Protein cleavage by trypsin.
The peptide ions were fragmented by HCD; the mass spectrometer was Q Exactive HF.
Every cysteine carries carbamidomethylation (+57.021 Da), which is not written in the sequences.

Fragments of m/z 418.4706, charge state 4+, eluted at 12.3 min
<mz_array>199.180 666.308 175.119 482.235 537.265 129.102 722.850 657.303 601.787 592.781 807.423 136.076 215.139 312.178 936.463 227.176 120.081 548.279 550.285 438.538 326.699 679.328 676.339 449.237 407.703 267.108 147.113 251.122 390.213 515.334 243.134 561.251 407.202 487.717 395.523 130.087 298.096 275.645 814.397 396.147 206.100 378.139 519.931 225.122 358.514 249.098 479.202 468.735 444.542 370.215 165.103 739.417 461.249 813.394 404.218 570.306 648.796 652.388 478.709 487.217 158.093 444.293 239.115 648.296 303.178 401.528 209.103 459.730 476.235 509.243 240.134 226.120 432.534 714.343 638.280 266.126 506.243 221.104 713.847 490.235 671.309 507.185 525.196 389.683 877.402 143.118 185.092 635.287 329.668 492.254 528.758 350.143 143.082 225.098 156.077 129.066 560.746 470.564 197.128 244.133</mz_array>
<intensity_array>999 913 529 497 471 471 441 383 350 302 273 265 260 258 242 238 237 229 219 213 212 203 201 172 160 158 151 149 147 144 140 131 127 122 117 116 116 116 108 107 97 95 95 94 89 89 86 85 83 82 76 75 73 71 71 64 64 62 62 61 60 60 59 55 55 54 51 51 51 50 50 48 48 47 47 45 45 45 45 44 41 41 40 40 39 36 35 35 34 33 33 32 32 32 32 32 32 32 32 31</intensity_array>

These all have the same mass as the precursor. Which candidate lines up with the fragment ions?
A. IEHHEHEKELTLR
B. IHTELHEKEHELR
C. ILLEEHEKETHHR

Option C.

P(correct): 99%
Fragment ions:
175.119: y1
312.178: y2
449.237: y3
225.122: y3++
550.285: y4
275.645: y4++
679.328: y5
807.423: y6
404.218: y6++
936.463: y7
468.735: y7++
537.265: y8++
358.514: y8+++
601.787: y9++
401.528: y9+++
666.308: y10++
444.542: y10+++
722.850: y11++
482.235: y11+++
519.931: y12+++
227.176: b2
158.093: y1-NH3
459.730: y7-H2O++
592.781: y9-H2O++
657.303: y10-H2O++
713.847: y11-H2O++
714.343: y11-NH3++
199.180: a2
215.139: internal-LE-CO
221.104: internal-TH-H2O
239.115: internal-TH
243.134: internal-LE
249.098: internal-EH-H2O
267.108: internal-EH
525.196: internal-EEHE